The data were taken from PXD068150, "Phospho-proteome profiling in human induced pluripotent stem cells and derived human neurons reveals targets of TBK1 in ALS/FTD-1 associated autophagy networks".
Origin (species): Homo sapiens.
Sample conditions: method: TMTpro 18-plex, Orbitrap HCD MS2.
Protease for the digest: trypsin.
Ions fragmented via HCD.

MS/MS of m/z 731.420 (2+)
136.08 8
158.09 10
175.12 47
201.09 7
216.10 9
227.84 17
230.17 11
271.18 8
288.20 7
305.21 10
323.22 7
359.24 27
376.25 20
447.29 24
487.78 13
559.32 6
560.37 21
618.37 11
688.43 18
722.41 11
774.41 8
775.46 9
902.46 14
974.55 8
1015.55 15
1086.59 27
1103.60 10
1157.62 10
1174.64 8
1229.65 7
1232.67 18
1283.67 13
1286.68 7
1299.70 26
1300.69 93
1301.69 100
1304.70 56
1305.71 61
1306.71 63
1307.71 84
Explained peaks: 158.09 y1-NH3 | 175.12 y1 | 271.18 y2-NH3 | 288.20 y2 | 305.21 cleaved tag | 359.24 y3 | 376.25 b1 | 447.29 b2 | 559.32 y5 | 560.37 b3 | 688.43 b4 | 722.41 precursor-H2O^2 | 774.41 y7 | 775.46 b5 | 902.46 y8 | 974.55 b7 | 1015.55 y9 | 1086.59 y10 | 1103.60 b8 | 1174.64 b9
Assignment: [TMTpro]-AALQSQAEALR
How sure: 0.99
PTMs: a TMTpro tag on the N-terminus; Molecular formula: C56[13C]7H109N17[15N]2O20; Matched intensity: 33%; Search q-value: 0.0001; Protein: Immunity-related GTPase family Q protein (IRGQ, Q8WZA9); Taxon: Homo sapiens; Precursor neutral mass: 1460.825 Da; Residues whose order the peaks leave open: none